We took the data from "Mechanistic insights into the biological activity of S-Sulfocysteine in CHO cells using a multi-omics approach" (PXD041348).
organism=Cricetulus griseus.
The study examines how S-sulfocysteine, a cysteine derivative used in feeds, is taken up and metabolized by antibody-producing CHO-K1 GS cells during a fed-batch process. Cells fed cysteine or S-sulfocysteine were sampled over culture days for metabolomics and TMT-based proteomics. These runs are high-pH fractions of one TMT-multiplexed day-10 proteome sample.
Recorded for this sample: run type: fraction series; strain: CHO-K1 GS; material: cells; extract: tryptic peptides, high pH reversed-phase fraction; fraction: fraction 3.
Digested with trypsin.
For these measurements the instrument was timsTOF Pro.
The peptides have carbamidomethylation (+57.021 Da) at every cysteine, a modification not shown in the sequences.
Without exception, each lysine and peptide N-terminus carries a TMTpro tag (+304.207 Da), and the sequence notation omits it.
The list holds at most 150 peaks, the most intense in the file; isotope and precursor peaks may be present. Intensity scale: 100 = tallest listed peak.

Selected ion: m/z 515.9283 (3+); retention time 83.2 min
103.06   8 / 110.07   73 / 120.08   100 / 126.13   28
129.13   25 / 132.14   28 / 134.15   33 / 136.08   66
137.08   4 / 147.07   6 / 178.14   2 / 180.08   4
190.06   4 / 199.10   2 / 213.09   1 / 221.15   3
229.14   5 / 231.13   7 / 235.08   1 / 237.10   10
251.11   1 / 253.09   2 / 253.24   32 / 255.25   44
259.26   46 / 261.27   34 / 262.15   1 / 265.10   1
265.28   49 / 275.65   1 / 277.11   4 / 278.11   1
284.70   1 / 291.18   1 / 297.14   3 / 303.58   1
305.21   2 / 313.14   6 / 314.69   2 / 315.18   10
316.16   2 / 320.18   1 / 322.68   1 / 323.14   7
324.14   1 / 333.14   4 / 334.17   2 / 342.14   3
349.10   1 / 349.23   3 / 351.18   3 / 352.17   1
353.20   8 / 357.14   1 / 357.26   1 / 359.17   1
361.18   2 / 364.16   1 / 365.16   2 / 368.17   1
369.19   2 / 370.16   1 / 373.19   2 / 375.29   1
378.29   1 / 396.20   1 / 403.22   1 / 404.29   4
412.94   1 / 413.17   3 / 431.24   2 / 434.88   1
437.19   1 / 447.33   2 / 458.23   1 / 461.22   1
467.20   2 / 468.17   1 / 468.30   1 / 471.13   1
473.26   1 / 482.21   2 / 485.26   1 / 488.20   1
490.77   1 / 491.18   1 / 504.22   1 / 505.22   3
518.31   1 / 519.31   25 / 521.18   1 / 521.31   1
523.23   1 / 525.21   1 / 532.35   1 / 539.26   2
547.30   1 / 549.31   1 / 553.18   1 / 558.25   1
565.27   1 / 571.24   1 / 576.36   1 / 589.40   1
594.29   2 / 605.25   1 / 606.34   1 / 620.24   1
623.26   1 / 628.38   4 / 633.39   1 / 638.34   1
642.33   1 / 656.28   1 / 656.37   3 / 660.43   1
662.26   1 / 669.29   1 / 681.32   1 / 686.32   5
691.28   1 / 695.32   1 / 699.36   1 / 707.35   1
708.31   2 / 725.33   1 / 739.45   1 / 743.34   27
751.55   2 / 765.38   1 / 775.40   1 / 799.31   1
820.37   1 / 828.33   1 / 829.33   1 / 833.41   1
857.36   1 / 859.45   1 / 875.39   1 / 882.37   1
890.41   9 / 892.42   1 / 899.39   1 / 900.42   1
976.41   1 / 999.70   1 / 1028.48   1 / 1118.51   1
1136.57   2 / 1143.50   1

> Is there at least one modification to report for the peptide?
No, nothing to report.

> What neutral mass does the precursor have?
Using (m/z − 1.00728) × 3, the mass is 1544.763 Da.

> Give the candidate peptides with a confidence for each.
VDHFGFYNSR
Estimated confidence: 99%

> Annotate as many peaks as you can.
* 262.15 = y_2 +SR
* 539.26 = y_4 +YN
* 686.32 = y_5 +F
* 743.34 = y_6 +G
* 890.41 = y_7 +F
* 404.29 = b_1 +V
* 519.31 = b_2 +D
* 656.37 = b_3 +H
* 359.17 = y_3-NH3
* 669.29 = y_5-NH3
* 725.33 = y_6-H2O
* 437.19 = y_7-NH3 2+
* 628.38 = a_3
* 253.09 = int DH
* 278.11 = int YN
* 110.07 = imm(H)
* 120.08 = imm(F)
* 136.08 = imm(Y)
* 305.21 = whole tag
* 126.13 = tag reporter
* 129.13 = tag reporter
* 132.14 = tag reporter
* 134.15 = tag reporter
* 137.08 = imm(Y) M+1